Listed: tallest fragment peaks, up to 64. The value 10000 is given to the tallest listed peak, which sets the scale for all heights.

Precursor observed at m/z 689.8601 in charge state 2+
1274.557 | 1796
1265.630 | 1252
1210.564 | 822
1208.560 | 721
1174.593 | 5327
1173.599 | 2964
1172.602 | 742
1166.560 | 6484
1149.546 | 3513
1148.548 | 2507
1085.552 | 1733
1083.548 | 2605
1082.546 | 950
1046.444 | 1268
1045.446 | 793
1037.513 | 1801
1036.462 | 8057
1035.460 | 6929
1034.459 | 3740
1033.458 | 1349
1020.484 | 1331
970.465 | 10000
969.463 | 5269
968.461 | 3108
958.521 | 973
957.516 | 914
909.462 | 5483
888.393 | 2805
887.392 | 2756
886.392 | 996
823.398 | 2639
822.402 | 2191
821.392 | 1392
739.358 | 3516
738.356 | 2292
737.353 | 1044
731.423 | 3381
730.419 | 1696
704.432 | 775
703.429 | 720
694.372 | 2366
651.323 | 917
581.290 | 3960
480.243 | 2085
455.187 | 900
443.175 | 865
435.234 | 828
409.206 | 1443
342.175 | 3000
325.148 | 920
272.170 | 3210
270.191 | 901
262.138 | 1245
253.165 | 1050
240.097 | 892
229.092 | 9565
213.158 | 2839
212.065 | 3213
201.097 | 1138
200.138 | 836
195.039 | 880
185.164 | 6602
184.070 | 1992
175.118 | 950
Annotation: 185.164 = a2, 213.158 = b2, 262.138 = y2, 409.206 = y3, 480.243 = y4, 581.290 = y5, 694.372 = y6, 909.462 = y8, 1020.484 = y9-NH3, 1037.513 = y9, 1148.548 = y10-H2O, 1149.546 = y10-NH3, 1166.560 = y10, 1265.630 = y11
Candidate: IVEQSQITAFDK, probability 99%
Modified residues: none
Formula: C61H99N15O21
Monoisotopic mass: 1377.7140 Da
Mass error: -6.1 ppm
Bond coverage: 9 of 11
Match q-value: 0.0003

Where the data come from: Protease: trypsin. Precursors were fragmented using HCD; instrument: Orbitrap Fusion Lumos.